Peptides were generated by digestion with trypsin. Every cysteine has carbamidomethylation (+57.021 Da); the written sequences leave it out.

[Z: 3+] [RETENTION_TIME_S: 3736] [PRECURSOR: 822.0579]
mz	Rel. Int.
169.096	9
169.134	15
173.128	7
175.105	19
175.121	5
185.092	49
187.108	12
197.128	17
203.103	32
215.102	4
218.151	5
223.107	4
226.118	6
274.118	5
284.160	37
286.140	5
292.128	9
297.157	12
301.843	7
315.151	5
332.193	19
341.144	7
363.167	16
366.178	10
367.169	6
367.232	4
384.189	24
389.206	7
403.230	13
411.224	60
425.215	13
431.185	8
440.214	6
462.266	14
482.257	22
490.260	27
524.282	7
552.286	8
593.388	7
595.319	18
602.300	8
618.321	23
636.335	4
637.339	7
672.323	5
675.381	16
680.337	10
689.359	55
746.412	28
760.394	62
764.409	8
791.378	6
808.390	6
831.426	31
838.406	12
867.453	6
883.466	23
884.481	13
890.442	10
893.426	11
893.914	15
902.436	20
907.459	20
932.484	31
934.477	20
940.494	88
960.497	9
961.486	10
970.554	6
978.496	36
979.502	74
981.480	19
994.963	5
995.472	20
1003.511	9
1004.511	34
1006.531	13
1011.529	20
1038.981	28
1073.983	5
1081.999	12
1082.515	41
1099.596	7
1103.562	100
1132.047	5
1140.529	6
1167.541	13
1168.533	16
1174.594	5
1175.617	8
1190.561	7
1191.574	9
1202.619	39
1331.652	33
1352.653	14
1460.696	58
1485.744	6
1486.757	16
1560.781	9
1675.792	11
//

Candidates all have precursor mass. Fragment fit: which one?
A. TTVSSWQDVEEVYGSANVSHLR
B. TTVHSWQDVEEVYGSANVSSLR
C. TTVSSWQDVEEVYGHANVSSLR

Select C (TTVSSWQDVEEVYGHANVSSLR). The b and y ion matches total 12 for A, 6 for B and 15 for C.

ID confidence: probable
Labelled peaks: [(1103.562, "y10"), (940.494, "y9"), (1460.696, "y13"), (185.092, "b2-18"), (1202.619, "y11"), (284.160, "b3-18"), (1331.652, "y12"), (203.103, "b2"), (746.412, "y7"), (883.466, "y8"), (175.105, "a2"), (675.381, "y6"), (462.266, "y4"), (1081.999, "y19^2"), (893.426, "y16-17^2"), (552.286, "y10^2"), (389.206, "b4"), (994.963, "y17^2"), (175.121, "y1")]
Probable co-eluting peptide: QSPAPAQQVAPVVDAATAAAQSANAK (3+, m/z 821.43): y2 218.151, y3 332.193, b4 384.189, y4 403.230, y5 490.260, y6 618.321, b7 680.337, y7 689.359, y8 760.394, b8 808.390, y9 831.426, b9 907.459, b10 978.496, y11 1003.511